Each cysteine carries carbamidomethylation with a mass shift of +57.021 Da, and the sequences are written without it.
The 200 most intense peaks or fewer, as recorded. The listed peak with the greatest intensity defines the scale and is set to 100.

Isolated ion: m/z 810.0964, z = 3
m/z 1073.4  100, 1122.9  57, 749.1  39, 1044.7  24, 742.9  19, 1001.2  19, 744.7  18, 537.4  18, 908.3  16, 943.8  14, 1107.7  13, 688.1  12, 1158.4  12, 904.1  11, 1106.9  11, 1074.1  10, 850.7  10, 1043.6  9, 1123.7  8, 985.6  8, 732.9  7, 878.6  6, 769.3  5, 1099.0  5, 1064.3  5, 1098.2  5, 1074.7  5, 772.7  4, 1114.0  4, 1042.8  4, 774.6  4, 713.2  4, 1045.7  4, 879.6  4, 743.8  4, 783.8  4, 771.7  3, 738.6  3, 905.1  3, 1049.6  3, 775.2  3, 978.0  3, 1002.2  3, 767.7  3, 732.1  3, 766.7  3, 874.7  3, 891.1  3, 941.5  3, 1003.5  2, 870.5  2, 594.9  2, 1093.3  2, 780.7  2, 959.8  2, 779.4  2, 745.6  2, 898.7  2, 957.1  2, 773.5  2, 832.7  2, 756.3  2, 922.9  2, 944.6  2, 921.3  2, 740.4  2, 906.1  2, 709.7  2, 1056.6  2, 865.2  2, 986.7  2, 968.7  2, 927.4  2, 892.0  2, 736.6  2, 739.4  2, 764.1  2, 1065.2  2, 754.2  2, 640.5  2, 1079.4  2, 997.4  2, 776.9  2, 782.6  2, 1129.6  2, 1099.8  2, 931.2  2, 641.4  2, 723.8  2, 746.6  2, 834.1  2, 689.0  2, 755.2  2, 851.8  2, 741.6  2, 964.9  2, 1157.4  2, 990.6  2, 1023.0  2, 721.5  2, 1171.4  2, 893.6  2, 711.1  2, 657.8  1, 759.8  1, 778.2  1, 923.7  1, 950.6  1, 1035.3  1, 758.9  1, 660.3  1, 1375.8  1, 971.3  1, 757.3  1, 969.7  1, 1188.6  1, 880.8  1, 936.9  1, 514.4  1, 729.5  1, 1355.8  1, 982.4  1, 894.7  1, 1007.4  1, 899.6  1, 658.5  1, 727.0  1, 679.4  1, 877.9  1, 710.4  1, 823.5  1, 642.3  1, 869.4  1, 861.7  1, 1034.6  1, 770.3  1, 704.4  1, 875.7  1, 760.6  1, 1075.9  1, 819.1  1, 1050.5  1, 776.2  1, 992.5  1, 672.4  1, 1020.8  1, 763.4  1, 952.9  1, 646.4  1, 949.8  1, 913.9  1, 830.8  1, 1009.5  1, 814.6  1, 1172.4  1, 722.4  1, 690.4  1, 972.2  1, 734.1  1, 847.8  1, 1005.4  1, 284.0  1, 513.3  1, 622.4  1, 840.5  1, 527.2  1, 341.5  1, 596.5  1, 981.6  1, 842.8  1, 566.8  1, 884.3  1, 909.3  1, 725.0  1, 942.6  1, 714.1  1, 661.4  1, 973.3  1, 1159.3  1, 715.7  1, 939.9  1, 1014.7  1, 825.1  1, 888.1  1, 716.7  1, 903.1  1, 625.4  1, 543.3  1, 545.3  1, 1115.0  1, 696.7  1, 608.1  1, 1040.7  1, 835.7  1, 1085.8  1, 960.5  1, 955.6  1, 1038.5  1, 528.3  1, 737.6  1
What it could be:
1) IAVGSDADIVIWDPEATRTISAK: 99%
Modified residues: none | Calculated monoisotopic mass: 2427.2646 Da | Bonds covered: 11 of 22 | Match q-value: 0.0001 | Protein match: Dihydropyrimidinase (DPYS, A0A8V0YK52) | Precursor neutral mass: 2427.267 Da | Residues whose order the peaks leave open: V3-G4, I9-V10, P14-K23
Fragment ions:
ion	m/z
y10++	537.4
y11++	594.9
y12++	688.1
y13++	744.7
y15++	850.7
y16++	908.3
y17++	943.8
y18++	1001.2
y19++	1044.7
y21++	1122.9
y21+++	749.1
y22++	1158.4
b10+	941.5
y21-H2O+++	742.9
y20++ or y10+	1073.4
b10+ isotope	942.6

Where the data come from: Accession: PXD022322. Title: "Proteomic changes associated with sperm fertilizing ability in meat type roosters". The sample material stems from Gallus gallus. Sample conditions: material: spermatozoa. The digestion used trypsin. MS/MS acquired on LTQ Orbitrap Velos. Fragments were measured at unit resolution, so match them within 0.5 m/z.